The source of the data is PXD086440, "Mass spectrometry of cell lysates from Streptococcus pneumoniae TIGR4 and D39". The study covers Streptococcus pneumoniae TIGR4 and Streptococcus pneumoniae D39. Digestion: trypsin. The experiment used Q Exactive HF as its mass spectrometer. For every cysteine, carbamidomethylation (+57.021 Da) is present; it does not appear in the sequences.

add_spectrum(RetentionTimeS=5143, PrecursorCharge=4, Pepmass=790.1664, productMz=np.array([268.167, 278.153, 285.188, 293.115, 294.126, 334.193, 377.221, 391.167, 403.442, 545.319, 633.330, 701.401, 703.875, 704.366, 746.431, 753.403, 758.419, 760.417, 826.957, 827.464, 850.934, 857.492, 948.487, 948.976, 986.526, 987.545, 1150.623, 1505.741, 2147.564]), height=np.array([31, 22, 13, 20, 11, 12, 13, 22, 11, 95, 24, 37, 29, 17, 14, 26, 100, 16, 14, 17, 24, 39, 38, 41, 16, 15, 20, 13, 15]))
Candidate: VPHLADLKPSGQYVFQDLYEVGGVPAVMK
How sure: 0.99
Mods: none; Cleavages seen: 14 of 28; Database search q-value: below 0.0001; Taxon: Streptococcus pneumoniae; Neutral mass: 3156.636 Da
Labelled peaks: int. VPA at 268.167, y2 at 278.153, int. YE at 293.115, b3 at 334.193, y3 at 377.221, y5 at 545.319, b6 at 633.330, y7 at 701.401, b13(2+) at 703.875, b7 at 746.431, b14(2+) at 753.403, y8 at 758.419, b15(2+) at 826.957, b15(2+)+i at 827.464, y9 at 857.492, b17(2+) at 948.487, y17-H2O(2+) at 948.976, y10 at 986.526, y14 at 1505.741